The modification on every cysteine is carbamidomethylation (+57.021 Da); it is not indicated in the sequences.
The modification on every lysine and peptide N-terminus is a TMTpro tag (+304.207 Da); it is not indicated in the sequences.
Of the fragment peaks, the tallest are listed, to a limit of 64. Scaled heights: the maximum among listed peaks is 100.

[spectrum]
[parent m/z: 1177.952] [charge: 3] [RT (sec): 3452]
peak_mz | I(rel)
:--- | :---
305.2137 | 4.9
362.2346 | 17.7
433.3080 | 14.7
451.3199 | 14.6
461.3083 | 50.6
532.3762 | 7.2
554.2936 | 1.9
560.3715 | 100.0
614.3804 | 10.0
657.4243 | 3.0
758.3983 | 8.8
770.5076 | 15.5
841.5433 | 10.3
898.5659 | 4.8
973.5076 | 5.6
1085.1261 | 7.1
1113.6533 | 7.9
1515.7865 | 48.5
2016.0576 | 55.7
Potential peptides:
1. GVVPLAGTDGETTTQGLDGLSERCAQYK	30%
2. other	70%
Neutral mass: 3530.834 Da
Explained peaks:
ion	m/z
tag ion	305.21
b1	362.23
a2	433.31
y1	451.32
b2	461.31
a3	532.38
b3	560.37
y2	614.38
b4	657.42
y10++	758.40
b5	770.51
b6	841.54
b7	898.57
y5	973.51
y10	1515.79

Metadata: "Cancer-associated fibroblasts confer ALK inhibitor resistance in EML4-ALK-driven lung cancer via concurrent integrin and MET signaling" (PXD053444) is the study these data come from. Sample origin: Homo sapiens. The sample: run type: fraction series; extract: whole proteome (no phospho-enrichment); tmt channels: vehicle (DMSO) or ALK inhibitor (AL1), monoculture or coculture with fibroblasts, 4 replicates each; fraction: 15. Protease used: trypsin. MS used: Q Exactive.